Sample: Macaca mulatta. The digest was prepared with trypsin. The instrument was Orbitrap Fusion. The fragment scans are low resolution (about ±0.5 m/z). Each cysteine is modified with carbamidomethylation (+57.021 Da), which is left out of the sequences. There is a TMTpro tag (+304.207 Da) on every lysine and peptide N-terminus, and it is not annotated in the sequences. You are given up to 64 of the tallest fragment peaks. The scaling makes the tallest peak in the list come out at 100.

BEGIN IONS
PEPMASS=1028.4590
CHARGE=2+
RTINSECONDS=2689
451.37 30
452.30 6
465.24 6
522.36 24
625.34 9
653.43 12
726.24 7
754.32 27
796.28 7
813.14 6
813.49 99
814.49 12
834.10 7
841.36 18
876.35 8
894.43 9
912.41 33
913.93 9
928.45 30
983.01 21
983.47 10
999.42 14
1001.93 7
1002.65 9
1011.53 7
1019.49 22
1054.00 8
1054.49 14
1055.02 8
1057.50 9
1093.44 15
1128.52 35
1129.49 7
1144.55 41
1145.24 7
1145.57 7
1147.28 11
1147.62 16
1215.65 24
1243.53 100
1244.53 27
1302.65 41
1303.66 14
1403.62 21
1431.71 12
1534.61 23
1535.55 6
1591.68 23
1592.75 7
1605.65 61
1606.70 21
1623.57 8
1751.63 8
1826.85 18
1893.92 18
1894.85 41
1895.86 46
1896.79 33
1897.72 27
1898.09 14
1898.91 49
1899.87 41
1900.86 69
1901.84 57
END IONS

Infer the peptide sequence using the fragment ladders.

Precursor m/z 1028.4590 at 2+ works out to 2054.903 Da neutral mass.

y-ion series, C-terminus onward, starting at 19.018 (water plus a proton):
y1 451.37: +432.35 = K(+304.21)
y2 522.36: +70.99 = A
y3 653.43: +131.07 = M
y4 813.49: +160.06 = C(+57.02)
y5 928.45: +114.96 = D
y6 1057.50: +129.05 = E
y7 1144.55: +87.05 = S
y8 1215.65: +71.10 = A
y9 1302.65: +87.00 = S
y10 1431.71: +129.06 = E
y11 1591.68: +159.97 = C(+57.02)
Gap from the last y ion to MH+: 464.23 = C(+57.02) with the terminal +304.21

b ions read from the N-terminal end; the starting point is a proton (1.007):
b1 465.24: +464.23 = C(+57.02) with the terminal +304.21
b2 625.34: +160.10 = C(+57.02)
b3 754.32: +128.98 = E
b4 841.36: +87.04 = S
b5 912.41: +71.05 = A
b6 999.42: +87.01 = S
b7 1128.52: +129.10 = E
b8 1243.53: +115.01 = D
b9 1403.62: +160.09 = C(+57.02)
b10 1534.61: +130.99 = M
b11 1605.65: +71.04 = A
From the final b ion to the full peptide (MH+, water subtracted): 432.25 = K(+304.21)

Record: peptide CCESASEDCMAK, matched; mass 2054.903 Da, calculated.

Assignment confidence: secure, 99%
Fragment ions: 451.37 y(1); 522.36 y(2); 653.43 y(3); 813.49 y(4); 928.45 y(5); 1057.50 y(6); 1144.55 y(7); 1215.65 y(8); 1302.65 y(9); 1431.71 y(10); 1591.68 y(11); 465.24 b(1); 625.34 b(2); 754.32 b(3); 841.36 b(4); 912.41 b(5); 999.42 b(6); 1128.52 b(7); 1243.53 b(8); 1403.62 b(9); 1534.61 b(10); 1605.65 b(11); 894.43 b(5)-H2O; 726.24 a(3); 1019.49 precursor-H2O²⁺; 452.30 y(1)+i; 814.49 y(4)+i; 1129.49 b(7)+i; 1244.53 b(8)+i; 1303.66 y(9)+i; 1535.55 b(10)+i; 1592.75 y(11)+i; 1606.70 b(11)+i